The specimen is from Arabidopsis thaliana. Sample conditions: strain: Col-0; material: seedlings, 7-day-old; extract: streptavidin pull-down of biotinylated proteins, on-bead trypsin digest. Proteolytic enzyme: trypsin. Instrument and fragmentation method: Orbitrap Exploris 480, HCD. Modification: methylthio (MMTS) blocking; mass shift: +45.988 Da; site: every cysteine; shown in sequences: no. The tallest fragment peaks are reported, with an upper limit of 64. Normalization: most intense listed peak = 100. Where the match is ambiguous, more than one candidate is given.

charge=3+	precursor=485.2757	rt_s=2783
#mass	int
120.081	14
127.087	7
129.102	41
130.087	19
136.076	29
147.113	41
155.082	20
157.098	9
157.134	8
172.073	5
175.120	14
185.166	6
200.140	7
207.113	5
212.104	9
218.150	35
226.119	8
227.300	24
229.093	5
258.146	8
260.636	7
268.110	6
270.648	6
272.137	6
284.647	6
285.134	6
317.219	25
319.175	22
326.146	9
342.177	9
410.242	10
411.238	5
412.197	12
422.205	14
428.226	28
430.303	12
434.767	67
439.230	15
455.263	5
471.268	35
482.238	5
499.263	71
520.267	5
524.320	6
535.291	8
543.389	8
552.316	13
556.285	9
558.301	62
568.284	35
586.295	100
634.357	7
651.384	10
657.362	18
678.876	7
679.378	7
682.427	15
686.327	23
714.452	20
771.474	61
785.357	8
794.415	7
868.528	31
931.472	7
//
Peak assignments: {"internal PG-CO": 127.087, "y1-H2O": 129.102, "y1-NH3": 130.087, "y1": 147.113, "internal PG": 155.082, "internal VG": 157.098, "internal GN": 172.073, "y2-H2O": 200.140, "internal PGG": 212.104, "y2": 218.150, "internal GGN": 229.093, "b2": 272.137, "b6-H2O++": 284.647, "y3": 317.219, "internal PGGN": 326.146, "b7++": 342.177, "b4": 428.226, "y4": 430.303, "y9++": 434.767, "internal PGGNL": 439.230, "a5": 471.268, "b5-NH3": 482.238, "b5": 499.263, "y5": 543.389, "internal PGGNLI": 552.316, "a6": 558.301, "b6-H2O": 568.284, "b6": 586.295, "y7": 714.452, "y8": 771.474, "y9": 868.528}
Best candidate: RDVGASPGGNLIVAK (confidence 99%)
Formula: C62H108N20O20; Calculated mass: 1452.8049 Da; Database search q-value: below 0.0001; Neutral mass: 1452.805 Da; Order taken from the database: R1-D2, V3-G4, G9-N10